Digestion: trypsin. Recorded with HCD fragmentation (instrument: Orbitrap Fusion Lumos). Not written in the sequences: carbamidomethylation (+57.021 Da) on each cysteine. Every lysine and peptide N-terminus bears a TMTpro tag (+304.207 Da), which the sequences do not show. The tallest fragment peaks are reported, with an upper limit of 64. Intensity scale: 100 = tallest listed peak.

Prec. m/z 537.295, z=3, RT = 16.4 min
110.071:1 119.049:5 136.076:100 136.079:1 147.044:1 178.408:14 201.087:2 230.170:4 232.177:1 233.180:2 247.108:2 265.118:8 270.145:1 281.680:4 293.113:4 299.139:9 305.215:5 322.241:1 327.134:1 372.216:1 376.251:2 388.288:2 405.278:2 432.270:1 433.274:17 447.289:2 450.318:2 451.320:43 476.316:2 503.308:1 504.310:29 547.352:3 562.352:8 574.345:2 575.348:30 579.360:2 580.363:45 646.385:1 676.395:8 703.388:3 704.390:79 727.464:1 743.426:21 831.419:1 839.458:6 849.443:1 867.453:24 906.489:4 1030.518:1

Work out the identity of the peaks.
136.076 (immonium Y) | 201.087 (internal AE) | 265.118 (internal EY-CO) | 281.680 (y2-H2O++) | 293.113 (internal EY) | 299.139 (internal YY-CO) | 305.215 (cleaved tag) | 327.134 (internal YY) | 372.216 (y3++) | 405.278 (a1) | 433.274 (b1) | 451.320 (y1) | 476.316 (a2) | 504.310 (b2) | 547.352 (a3) | 562.352 (y2-H2O) | 575.348 (b3) | 580.363 (y2) | 676.395 (a4) | 704.390 (b4) | 743.426 (y3) | 839.458 (a5) | 849.443 (b5-H2O) | 867.453 (b5) | 906.489 (y4) | 1030.518 (b6)

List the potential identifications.
QAAEYYEK (99%)

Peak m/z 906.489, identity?
That's y4 at m/z 906.489, in other words the last 4 residues (YYEK), charge 1+.

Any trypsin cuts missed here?
None were missed.

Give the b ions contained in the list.
b1, b2, b3, b4, b5 and b6.